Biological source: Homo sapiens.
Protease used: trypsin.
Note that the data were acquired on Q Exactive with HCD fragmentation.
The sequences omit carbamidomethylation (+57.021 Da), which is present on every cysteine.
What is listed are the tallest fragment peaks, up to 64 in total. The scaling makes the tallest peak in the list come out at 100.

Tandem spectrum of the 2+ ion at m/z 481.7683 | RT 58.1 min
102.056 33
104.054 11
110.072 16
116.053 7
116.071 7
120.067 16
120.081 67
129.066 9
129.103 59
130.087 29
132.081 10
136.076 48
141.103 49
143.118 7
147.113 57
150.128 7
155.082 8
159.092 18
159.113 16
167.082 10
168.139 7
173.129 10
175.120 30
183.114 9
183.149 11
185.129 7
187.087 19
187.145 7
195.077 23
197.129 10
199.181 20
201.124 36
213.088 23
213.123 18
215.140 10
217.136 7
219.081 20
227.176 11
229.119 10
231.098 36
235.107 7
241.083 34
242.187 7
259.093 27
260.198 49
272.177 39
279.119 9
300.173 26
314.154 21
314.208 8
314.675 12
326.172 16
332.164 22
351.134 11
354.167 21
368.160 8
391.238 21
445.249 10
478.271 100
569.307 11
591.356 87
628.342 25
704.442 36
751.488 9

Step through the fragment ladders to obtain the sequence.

Charge 2+ and m/z 481.7683 put the neutral mass of the precursor at 961.522 Da.

y series (read from the C-terminus; start 19.018, water plus a proton):
y1 147.113: +128.095 = K
y2 260.198: +113.085 = L/I
y3 391.238: +131.040 = M
y4 478.271: +87.033 = S
y5 591.356: +113.085 = L/I
y6 704.442: +113.086 = L/I
Remaining mass between the last y ion and MH+: 258.09 = a mass that would fit E + E

Result: {258.09}LLSMLK, incomplete where a mass is shown. I and L are not distinguished.

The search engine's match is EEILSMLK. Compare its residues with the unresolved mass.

EE accounts for the 258.09 gap (calc. 258.085).
Whole peptide: calculated 961.515 Da, measured 961.522.

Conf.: high, 99%
Interpreted peaks: 102.056 (a1); 104.054 (imm M); 129.103 (y1-H2O); 130.087 (y1-NH3); 147.113 (y1); 231.098 (a2); 241.083 (b2-H2O); 242.187 (y2-H2O); 259.093 (b2); 260.198 (y2); 314.154 (int(LSM-H2O)); 314.208 (int(ILS)); 332.164 (int(LSM)); 354.167 (b3-H2O); 391.238 (y3); 445.249 (int(ILSM)); 478.271 (y4); 591.356 (y5); 704.442 (y6)